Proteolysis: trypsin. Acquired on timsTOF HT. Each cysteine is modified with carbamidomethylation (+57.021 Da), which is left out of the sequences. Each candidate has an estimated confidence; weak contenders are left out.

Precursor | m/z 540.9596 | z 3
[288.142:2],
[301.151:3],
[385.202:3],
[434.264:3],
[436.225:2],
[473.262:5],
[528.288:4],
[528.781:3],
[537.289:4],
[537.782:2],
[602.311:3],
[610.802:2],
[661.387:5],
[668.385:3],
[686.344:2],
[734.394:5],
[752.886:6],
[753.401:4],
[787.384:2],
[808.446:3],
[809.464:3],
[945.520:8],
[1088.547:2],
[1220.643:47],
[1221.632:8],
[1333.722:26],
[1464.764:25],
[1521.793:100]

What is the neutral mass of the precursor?
It is 1619.857 Da, since (m/z − 1.00728) × 3 gives that value.

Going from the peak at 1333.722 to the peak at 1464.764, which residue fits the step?
That is a gap of 131.042, so it matches methionine (M) (residue mass 131.040).

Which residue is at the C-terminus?
Residue: lysine (K).

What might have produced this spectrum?
VGMIFQHFNLLSSK - 99%

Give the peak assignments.
* 288.142 = b3
* 434.264 = y4
* 473.262 = y8(2+)
* 528.288 = y9-H2O(2+)
* 528.781 = y9-NH3(2+)
* 537.289 = y9(2+)
* 602.311 = y10-NH3(2+)
* 661.387 = y6
* 752.886 = y13-NH3(2+)
* 808.446 = y7
* 945.520 = y8
* 1220.643 = y10
* 1333.722 = y11
* 1464.764 = y12
* 1521.793 = y13

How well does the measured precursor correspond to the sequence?
The calculated m/z equals 540.9571; accordingly, the error equals +4.7 ppm.

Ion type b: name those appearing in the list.
b3.